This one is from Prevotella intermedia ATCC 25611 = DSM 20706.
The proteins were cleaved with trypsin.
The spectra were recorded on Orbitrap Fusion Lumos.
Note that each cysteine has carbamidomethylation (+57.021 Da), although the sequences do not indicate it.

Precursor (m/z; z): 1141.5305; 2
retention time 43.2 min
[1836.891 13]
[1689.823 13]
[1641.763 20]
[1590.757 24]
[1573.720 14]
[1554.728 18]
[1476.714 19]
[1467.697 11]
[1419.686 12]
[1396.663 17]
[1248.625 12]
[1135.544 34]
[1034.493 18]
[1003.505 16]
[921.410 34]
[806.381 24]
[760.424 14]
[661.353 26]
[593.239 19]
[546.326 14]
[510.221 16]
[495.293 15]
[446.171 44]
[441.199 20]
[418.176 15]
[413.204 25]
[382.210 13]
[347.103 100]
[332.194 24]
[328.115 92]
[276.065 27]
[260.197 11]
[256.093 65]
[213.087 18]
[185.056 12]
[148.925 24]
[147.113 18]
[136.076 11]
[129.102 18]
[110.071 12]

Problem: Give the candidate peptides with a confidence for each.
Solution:
1) DCAVFVNGGNLTIDNCTVNAK (very strong)

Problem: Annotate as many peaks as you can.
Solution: y1-H2O 129.102 | y1 147.113 | b2 276.065 | y3 332.194 | b3 347.103 | a4 418.176 | b4 446.171 | b5 593.239 | y7 806.381 | y8 921.410 | y9 1034.493 | y10 1135.544 | y11 1248.625 | y13 1419.686 | y14 1476.714 | y15 1590.757 | y16 1689.823 | y17 1836.891